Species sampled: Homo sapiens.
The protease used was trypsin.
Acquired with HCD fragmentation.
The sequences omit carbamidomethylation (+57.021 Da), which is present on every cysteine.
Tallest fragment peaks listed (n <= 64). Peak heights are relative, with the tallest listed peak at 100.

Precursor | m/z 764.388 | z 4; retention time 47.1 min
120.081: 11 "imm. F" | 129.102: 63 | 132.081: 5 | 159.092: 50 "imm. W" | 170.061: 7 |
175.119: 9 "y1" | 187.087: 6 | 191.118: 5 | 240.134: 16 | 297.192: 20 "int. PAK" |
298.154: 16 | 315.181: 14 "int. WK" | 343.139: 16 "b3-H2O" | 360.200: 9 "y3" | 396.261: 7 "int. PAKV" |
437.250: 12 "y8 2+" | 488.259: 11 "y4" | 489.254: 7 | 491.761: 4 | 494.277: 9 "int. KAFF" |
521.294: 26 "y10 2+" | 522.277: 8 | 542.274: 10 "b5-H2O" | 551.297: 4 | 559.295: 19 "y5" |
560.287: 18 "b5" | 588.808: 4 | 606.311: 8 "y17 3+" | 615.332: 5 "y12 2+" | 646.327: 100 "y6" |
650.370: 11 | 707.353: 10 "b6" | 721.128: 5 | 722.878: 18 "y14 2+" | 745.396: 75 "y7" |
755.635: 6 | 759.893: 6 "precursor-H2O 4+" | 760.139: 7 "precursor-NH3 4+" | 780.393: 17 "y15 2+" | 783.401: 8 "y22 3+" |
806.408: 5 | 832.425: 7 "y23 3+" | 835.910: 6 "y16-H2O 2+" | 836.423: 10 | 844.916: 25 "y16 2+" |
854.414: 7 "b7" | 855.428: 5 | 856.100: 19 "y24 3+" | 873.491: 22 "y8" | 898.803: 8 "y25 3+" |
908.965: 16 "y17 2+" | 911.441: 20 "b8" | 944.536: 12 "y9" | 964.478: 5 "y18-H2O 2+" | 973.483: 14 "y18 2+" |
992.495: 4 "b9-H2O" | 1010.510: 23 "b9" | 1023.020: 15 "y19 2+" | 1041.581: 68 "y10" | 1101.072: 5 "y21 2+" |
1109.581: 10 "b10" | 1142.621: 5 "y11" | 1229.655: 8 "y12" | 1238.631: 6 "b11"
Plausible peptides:
1) SSWKAFFGVVEKEDSQSTPAKVSAQGQR (firm, 99%)
Chemical formula: C134H208N38O44; Share of listed intensity explained: 81%; Cleavages seen: 23 of 27; From protein: Apoptosis facilitator Bcl-2-like protein 14 (BCL2L14, Q9BZR8); Position in protein: 91-118; Precursor neutral mass: 3053.523 Da